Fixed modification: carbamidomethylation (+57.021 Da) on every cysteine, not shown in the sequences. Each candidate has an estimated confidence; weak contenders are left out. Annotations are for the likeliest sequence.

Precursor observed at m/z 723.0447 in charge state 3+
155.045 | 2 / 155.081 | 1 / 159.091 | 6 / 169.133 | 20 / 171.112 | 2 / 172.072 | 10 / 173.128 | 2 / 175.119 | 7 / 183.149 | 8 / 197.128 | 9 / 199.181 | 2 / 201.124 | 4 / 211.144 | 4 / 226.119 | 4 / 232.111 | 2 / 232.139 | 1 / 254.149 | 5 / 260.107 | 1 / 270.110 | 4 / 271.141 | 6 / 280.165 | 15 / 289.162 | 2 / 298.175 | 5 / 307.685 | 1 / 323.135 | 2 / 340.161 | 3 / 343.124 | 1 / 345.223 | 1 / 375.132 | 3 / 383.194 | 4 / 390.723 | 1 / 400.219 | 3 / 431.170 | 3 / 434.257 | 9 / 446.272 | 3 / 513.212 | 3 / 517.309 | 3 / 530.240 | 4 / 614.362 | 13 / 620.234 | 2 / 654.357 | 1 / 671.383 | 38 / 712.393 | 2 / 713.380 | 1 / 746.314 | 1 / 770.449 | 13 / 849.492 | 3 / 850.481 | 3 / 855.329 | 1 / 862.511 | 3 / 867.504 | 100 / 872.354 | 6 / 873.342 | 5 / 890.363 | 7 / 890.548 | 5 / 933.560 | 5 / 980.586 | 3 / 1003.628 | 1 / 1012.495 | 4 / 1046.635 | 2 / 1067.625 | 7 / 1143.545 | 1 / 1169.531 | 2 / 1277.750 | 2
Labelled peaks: y1 +R (175.119), y2 +G (232.139), y3 +L (345.223), y4 +T (446.272), y5 +A (517.309), y6 +P (614.362), y6^2+ (307.685), y7 +G (671.383), y8 +V (770.449), y9 +P (867.504), y9^2+ (434.257), y10 +I (980.586), y11 +S (1067.625), y13 +PI (1277.750), b2 +GN (172.072), b3 +V (271.141), b4 +C (431.170), b5 +V (530.240), b7 +DT (746.314), b9 +GS (890.363), y7-NH3 (654.357), y9-H2O (849.492), y9-NH3 (850.481), b2-NH3 (155.045), b5-NH3 (513.212), b9-H2O (872.354), b9-NH3 (873.342), b12-H2O (1169.531), int GP (155.081), int PV-CO (169.133), int LG (171.112), int IS-CO (173.128), int PI-CO (183.149), int PV (197.128), int IS (201.124), int PI (211.144), int GPA (226.119), int VC-CO (232.111), int PVG (254.149), int VC (260.107), int SPI-H2O (280.165), int SPI (298.175), int CVD (375.132)
Top hit: GNVCVDTGSPISIPVGPATLGR, high
Molecular formula: C92H155N27O31S | Explained intensity: 86% | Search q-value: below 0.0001 | Taxon: Dreissena polymorpha | Precursor neutral mass: 2166.112 Da | Residues the ladder does not order: G1-N2, D6-T7, G8-S9, P10-I11

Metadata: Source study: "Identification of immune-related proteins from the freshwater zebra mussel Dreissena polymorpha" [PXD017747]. Derived from Dreissena polymorpha. Hemolymph centrifuged into hemocytes (Tri-reagent extraction) and plasma (acetone precipitation); short SDS-PAGE migration, single band, trypsin digestion; nanoLC C18 90 min gradient, Q Exactive HF data-dependent Top20, spectral counting. Proteolytic enzyme: trypsin. Tandem mass spectra were obtained on Q Exactive HF.